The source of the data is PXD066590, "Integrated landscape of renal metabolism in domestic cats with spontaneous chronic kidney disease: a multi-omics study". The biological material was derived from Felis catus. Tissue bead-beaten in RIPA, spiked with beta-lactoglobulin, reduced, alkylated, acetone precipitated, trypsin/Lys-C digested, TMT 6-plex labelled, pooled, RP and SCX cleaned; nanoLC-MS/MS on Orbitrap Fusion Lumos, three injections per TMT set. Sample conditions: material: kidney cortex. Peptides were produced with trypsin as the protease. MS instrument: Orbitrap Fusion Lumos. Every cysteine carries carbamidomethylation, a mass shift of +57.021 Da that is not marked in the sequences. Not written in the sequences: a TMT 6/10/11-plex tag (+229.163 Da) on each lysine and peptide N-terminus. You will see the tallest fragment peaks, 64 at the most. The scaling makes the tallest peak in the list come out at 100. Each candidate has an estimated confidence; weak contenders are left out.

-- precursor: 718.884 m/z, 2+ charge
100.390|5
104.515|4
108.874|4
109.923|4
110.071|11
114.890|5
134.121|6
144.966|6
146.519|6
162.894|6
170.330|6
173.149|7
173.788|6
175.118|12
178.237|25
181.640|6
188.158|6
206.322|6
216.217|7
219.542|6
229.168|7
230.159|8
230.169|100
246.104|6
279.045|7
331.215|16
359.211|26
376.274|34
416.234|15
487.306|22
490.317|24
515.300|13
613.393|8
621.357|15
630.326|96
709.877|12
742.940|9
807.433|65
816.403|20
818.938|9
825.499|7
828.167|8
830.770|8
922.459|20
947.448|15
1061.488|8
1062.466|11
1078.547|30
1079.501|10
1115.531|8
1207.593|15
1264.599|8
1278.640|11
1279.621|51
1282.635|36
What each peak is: 230.17 whole tag, 630.33 b4, 807.43 y4, 376.27 y1, 1078.55 y7, 359.21 b1, 490.32 y2, 487.31 a3, 922.46 y5, 816.40 b5, 331.22 a1, 947.45 b6, 416.23 b2, 621.36 y3, 515.30 b3, 709.88 precursor-H2O²⁺, 1061.49 b7
Best candidate: EGVDWMNK
Reliability: confident, 99%
PTMs: only the fixed ones
Bonds covered: 7 of 7
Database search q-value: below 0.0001
Protein's organism: Felis catus
Precursor neutral mass: 1435.753 Da